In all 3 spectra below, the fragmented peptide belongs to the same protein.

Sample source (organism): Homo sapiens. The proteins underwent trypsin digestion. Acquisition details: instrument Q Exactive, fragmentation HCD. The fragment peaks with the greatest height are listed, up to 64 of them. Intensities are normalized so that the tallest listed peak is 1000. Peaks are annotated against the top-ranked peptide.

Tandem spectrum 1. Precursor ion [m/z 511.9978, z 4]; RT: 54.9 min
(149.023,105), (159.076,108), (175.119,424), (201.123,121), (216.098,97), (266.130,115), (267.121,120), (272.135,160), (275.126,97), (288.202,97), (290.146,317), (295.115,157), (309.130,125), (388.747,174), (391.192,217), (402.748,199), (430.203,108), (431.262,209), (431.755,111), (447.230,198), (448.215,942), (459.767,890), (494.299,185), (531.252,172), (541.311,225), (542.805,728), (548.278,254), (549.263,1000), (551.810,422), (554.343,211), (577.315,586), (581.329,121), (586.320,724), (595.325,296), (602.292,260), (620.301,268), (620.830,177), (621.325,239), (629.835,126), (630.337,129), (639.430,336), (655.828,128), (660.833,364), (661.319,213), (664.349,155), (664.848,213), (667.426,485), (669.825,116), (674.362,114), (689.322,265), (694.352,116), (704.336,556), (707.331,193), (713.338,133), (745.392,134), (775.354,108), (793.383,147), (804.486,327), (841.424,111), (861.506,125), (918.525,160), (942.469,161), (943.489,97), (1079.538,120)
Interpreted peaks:
175.119,y1 +R
290.146,y2 +N[+0.9840]
391.192,y3 +T
448.215,y4 +G
549.263,y5 +T
620.301,y6 +A
707.331,y7 +S
554.343,b5
667.426,b6 +L
804.486,b7 +H
402.748,b7++
861.506,b8 +G
918.525,b9 +G
459.767,b9++
551.810,b11++ +PS
595.325,b12++ +S
669.825,b13++ +C[+45.9877]
713.338,b14++ +S
272.135,y2-H2O
430.203,y4-H2O
216.098,y4-NH3++
531.252,y5-H2O
266.130,y5-H2O++
602.292,y6-H2O
689.322,y7-H2O
542.805,b11-H2O++
586.320,b12-H2O++
704.336,b14-H2O++
639.430,a6
159.076,int SA
Proposed peptides:
  RVLGQLHGGPSSC[+45.9877]SATGTN[+0.9840]R (0.98)

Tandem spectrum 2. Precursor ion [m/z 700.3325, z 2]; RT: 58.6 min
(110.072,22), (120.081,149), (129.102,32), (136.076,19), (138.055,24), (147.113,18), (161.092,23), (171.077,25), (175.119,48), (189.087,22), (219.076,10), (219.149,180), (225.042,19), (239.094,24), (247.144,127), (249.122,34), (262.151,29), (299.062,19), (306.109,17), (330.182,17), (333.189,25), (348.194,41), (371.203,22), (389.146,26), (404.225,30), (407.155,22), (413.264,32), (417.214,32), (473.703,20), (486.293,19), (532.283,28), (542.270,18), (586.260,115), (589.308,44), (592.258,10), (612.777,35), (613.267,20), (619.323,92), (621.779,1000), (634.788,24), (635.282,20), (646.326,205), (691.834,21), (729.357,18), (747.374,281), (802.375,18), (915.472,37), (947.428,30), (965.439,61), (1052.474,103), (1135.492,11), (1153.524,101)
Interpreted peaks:
175.119,y1 +R
262.151,y2 +S
333.189,y3 +A
404.225,y4 +A
532.283,y6 +GA
589.308,y7 +G
646.326,y8 +G
747.374,y9 +T
965.439,y10 +W[+31.9898]
1052.474,y11 +S
1153.524,y12 +T
247.144,b2 +VF
348.194,b3 +T
729.357,y9-H2O
947.428,y10-H2O
330.182,b3-H2O
417.214,b4-H2O
635.282,b5-H2O
219.149,a2
161.092,int TS-CO
171.077,int TS-H2O
189.087,int TS
249.122,int FT
306.109,int SW[+31.9898]
389.146,int TSW[+31.9898]-H2O
407.155,int TSW[+31.9898]
120.081,Imm-F
Proposed peptides:
  VFTSW[+31.9898]TGGGAAASR (0.90)

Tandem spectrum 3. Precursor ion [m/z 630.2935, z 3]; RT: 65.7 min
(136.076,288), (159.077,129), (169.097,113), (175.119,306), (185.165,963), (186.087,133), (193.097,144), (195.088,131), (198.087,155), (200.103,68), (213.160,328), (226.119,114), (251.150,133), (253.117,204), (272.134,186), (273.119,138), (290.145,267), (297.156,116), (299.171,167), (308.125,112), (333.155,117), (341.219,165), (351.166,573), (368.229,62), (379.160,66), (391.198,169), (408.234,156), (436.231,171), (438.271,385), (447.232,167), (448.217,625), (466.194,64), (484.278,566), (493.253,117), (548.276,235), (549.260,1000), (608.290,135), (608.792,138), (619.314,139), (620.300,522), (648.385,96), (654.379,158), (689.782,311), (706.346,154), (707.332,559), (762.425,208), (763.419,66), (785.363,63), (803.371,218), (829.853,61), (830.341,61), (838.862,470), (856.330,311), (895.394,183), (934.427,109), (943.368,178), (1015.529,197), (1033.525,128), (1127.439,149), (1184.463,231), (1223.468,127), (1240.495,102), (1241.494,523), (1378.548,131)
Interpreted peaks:
175.119,y1 +R
290.145,y2 +N[+0.9840]
391.198,y3 +T
448.217,y4 +G
549.260,y5 +T
620.300,y6 +A
707.332,y7 +S
856.330,y8 +C[+45.9877]
943.368,y9 +S
1127.439,y11 +PS
1184.463,y12 +G
1241.494,y13 +G
1378.548,y14 +H
689.782,y14++
838.862,y17++ +GQL
895.394,y18++ +L
213.160,b2 +VL
648.385,b6
762.425,b8 +GG
1033.525,b11 +PSS
272.134,y2-H2O
273.119,y2-NH3
1223.468,y13-H2O
829.853,y17-H2O++
830.341,y17-NH3++
1015.529,b11-H2O
185.165,a2
159.077,int SA
186.087,int GQ
195.088,int HG
251.150,int LH
299.171,int LGQ
436.231,int GQLH
Proposed peptides:
  VLGQLHGGPSSC[+45.9877]SATGTN[+0.9840]R (0.98)

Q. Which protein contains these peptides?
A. Protease 1 (P15636, Achromobacter lyticus).

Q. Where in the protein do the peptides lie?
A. RVLGQLHGGPSSCSATGTNR (409-428), VLGQLHGGPSSCSATGTNR (410-428), VFTSWTGGGAAASR (435-448).

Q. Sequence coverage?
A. The sequence coverage is 34 of 653 residues, equal to 5%.